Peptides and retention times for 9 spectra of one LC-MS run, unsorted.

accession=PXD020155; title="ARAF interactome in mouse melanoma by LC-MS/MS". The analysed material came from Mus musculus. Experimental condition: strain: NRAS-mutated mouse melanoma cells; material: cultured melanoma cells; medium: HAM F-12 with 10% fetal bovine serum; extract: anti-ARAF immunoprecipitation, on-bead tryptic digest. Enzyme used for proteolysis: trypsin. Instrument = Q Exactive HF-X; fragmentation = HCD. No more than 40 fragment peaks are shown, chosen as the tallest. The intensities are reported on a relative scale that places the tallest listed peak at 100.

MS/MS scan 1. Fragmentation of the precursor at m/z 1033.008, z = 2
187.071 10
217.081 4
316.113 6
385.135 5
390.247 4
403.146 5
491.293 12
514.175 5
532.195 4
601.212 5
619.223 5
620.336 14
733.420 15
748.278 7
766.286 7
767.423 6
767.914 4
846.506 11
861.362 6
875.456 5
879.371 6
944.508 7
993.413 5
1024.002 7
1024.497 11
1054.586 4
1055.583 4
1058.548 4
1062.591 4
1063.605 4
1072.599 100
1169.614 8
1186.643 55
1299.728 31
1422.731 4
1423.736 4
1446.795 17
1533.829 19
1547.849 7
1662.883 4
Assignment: GEESESFLNPELLETSRK (confident)
Annotated peaks: 1072.599 y9 | 1186.643 y10 | 1299.728 y11 | 1533.829 y13 | 1446.795 y12 | 733.420 y6 | 620.336 y5 | 491.293 y4 | 1024.497 p-NH3++ | 846.506 y7 | 187.071 b2 | 1169.614 y10-NH3 | 1024.002 p-H2O++ | 748.278 b7-H2O | 766.286 b7 | 861.362 b8-H2O | 316.113 b3 | 767.423 y13++ | 879.371 b8 | 875.456 y15++ | 993.413 b9 | 619.223 b6 | 385.135 b4-H2O | 601.212 b6-H2O | 403.146 b4 | 514.175 b5-H2O | 1662.883 y14 | 532.195 b5 | 217.081 ES internal | 1055.583 y9-NH3 | 1054.586 y9-H2O | 390.247 y3
Eluted at 65.0 min

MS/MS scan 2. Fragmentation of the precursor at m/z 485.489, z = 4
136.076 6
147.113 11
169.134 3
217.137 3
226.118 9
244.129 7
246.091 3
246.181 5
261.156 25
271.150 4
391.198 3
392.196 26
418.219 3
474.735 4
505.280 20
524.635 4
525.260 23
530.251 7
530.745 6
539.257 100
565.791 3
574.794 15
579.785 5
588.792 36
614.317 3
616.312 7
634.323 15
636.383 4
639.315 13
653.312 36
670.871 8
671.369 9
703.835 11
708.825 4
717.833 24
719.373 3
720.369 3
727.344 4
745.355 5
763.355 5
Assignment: NRFEGTRSEVEELMNK (confident)
Annotated peaks: 539.257 b9++ | 588.792 b10++ | 653.312 b11++ | 392.196 y3 | 261.156 y2 | 717.833 b12++ | 505.280 y4 | 634.323 y5 | 147.113 y1 | 616.312 y5-H2O | 530.251 b9-H2O++ | 244.129 y2-NH3 | 530.745 b9-NH3++ | 579.785 b10-H2O++ | 745.355 y6-H2O | 271.150 b2 | 708.825 b12-H2O++ | 474.735 b8++ | 418.219 b3 | 246.091 MN internal
Eluted at 45.6 min

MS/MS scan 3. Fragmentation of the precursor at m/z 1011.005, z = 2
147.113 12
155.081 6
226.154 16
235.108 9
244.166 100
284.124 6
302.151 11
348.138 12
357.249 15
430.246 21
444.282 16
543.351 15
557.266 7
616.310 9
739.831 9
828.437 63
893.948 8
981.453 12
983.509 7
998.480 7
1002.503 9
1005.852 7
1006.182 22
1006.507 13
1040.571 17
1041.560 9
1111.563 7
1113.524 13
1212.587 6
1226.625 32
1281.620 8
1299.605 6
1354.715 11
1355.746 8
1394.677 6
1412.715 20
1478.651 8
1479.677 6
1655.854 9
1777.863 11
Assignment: FSMPGFKGEGPEVDVSLPK (confident)
Annotated peaks: 244.166 y2 | 828.437 y16++ | 1226.625 y12 | 430.246 PGFK internal | 1040.571 y10 | 444.282 y4 | 226.154 y2-H2O | 543.351 y5 | 357.249 y3 | 348.138 b3-H2O | 147.113 y1 | 981.453 b9 | 1354.715 y13 | 1777.863 b17 | 302.151 PGF internal | 616.310 PGFKGE internal | 739.831 b14++ | 235.108 b2 | 1002.503 p-NH3++ | 1655.854 y16 | 1478.651 b14 | 893.948 y17++ | 284.124 EGP internal | 155.081 PG internal
Eluted at 72.3 min

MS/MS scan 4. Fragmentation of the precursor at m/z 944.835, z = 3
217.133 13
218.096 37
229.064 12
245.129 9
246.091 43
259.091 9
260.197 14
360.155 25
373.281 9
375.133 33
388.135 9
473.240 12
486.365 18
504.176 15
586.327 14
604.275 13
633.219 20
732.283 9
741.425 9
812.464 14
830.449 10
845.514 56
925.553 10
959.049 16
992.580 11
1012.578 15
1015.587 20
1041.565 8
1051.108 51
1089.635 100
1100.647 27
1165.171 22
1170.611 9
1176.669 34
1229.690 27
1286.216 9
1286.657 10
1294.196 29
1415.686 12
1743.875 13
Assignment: NMEEEVAITRIEQLSPFPFDLLLK (confident)
Annotated peaks: 1089.635 y9 | 845.514 y7 | 1051.108 y18++ | 246.091 b2 | 218.096 a2 | 1176.669 y10 | 375.133 b3 | 1294.196 y22++ | 1100.647 y19++ | 1229.690 y21++ | 360.155 PFD internal | 1165.171 y20++ | 633.219 b5 | 1015.587 y17++ | 486.365 y4 | 959.049 y16++ | 504.176 b4 | 260.197 y2 | 586.327 PFDLL internal | 1743.875 b15 | 217.133 PF-CO internal | 604.275 PFPFD internal | 229.064 b2-NH3 | 473.240 PFDL internal | 1415.686 b12 | 992.580 y8 | 259.091 EE internal | 373.281 y3 | 245.129 PF internal | 732.283 b6 | 388.135 EEE internal
Eluted at 105.7 min

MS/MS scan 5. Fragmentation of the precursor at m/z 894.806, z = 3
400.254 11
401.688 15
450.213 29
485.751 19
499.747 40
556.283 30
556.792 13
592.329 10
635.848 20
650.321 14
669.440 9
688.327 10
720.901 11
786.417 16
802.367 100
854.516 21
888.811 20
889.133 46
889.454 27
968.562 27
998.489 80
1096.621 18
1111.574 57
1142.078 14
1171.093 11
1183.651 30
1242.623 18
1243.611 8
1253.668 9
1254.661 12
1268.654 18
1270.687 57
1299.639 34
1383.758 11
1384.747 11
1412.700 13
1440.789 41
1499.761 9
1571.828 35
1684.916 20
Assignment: (ac)-STARTENPVIMGLSSQNGQLRGPVK (confident)
Annotated peaks: 802.367 b7 | 998.489 b9 | 1111.574 b10 | 1270.687 y12 | 889.133 p-NH3+++ | 1440.789 y14 | 499.747 b9++ | 1571.828 y15 | 1299.639 b12 | 1183.651 y11 | 556.283 b10++ | 450.213 b8++ | 968.562 y9 | 854.516 y8 | 635.848 y12++ | 888.811 p-H2O+++ | 1684.916 y16 | 1268.654 b24++ | 1096.621 y10 | 1242.623 b11 | 786.417 y15++ | 401.688 b7++ | 650.321 b12++ | 1142.078 b21++ | 1254.661 y12-NH3 isotope | 400.254 y4 | 1383.758 y13 | 720.901 y14++ | 592.329 y11++ | 688.327 b6 | 1499.761 b14 | 669.440 y6 | 1253.668 y12-NH3
Eluted at 60.8 min

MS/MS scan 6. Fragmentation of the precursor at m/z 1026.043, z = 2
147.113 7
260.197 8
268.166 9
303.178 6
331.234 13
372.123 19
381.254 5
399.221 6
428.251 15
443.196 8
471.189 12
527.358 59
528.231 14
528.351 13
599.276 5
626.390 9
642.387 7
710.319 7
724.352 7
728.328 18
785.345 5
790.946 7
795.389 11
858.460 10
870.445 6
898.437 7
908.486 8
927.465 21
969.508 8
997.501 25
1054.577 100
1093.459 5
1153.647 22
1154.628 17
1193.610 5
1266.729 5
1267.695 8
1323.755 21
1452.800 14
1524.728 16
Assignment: (pyro)-QMEVKEGLVPVSEDPVAIK (confident)
Annotated peaks: 1054.577 y10 | 527.358 y5 | 997.501 b9 | 1153.647 y11 | 1323.755 y13 | 372.123 b3 | 728.328 b6 | 1524.728 b14 | 428.251 KEGL internal | 1452.800 y14 | 528.231 PVSED internal | 331.234 y3 | 471.189 b4 | 858.460 y8 | 268.166 PVA internal | 260.197 y2 | 969.508 a9 | 443.196 a4 | 147.113 y1 | 710.319 b6-H2O | 898.437 b8 | 642.387 y6 | 790.946 y15++ | 870.445 a8 | 1266.729 y12 | 1193.610 b11 | 785.345 b7
Eluted at 76.8 min

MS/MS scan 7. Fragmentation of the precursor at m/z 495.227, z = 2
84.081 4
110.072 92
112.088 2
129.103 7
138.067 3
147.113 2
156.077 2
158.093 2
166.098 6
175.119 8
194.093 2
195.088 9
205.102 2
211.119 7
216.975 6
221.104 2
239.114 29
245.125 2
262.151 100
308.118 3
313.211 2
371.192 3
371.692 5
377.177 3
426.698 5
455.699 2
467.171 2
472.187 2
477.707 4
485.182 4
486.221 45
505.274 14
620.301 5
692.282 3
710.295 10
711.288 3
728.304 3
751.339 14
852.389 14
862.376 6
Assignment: HTMDKDSR (confident)
Annotated peaks: 262.151 y2 | 110.072 imm(H) | 486.221 p-H2O++ | 239.114 b2 | 852.389 y7 | 505.274 y4 | 751.339 y6 | 710.295 b6-H2O | 175.119 y1 | 211.119 a2 | 620.301 y5 | 426.698 y7++ | 84.081 imm(K-NH3) | 485.182 b4 | 728.304 b6 | 377.177 y3 | 221.104 b2-H2O | 467.171 b4-H2O | 112.088 imm(R-NH3) | 245.125 y2-NH3 | 158.093 y1-NH3
Eluted at 15.5 min

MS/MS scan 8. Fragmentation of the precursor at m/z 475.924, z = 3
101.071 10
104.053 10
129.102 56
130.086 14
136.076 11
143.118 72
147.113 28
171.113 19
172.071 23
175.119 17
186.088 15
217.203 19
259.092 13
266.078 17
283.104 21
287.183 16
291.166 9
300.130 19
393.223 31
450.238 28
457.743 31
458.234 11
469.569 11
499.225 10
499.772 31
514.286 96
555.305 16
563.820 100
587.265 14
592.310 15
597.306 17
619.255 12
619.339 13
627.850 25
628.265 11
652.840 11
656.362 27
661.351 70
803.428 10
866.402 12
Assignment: NGQVIEPDRNRK (confident)
Annotated peaks: 563.820 y9++ | 514.286 y8++ | 129.102 y1-H2O | 393.223 y6++ | 457.743 y7++ | 147.113 y1 | 656.362 y11++ | 627.850 y10++ | 172.071 b2 | 283.104 b3-NH3 | 300.130 b3 | 287.183 y4++ | 555.305 y9-NH3++ | 186.088 GQ internal | 130.086 y1-NH3 | 619.339 y10-NH3++ | 101.071 imm(Q)
Eluted at 18.5 min

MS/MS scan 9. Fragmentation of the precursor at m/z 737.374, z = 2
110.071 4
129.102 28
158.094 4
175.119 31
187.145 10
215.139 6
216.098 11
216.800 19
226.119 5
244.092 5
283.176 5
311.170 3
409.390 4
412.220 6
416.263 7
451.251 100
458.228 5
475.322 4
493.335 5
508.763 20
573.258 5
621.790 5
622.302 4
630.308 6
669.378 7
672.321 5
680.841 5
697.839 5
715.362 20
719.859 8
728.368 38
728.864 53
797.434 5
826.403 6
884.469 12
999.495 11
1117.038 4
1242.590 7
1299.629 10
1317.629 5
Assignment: LTNEDSQNRQLR (confident)
Annotated peaks: 451.251 y7++ | 728.864 p-NH3++ | 728.368 p-H2O++ | 175.119 y1 | 508.763 y8++ | 884.469 y7-NH3 | 216.098 TN internal | 999.495 y8-NH3 | 187.145 a2 | 1299.629 b11 | 416.263 y3 | 1242.590 y10-NH3 | 669.378 y5-NH3 | 630.308 y10++ | 215.139 b2 | 680.841 y11++ | 244.092 NE internal | 672.321 y11-NH3++ | 458.228 b4 | 621.790 y10-NH3++ | 573.258 b5 | 797.434 y6-NH3 | 158.094 y1-NH3 | 311.170 b3-H2O
Eluted at 20.5 min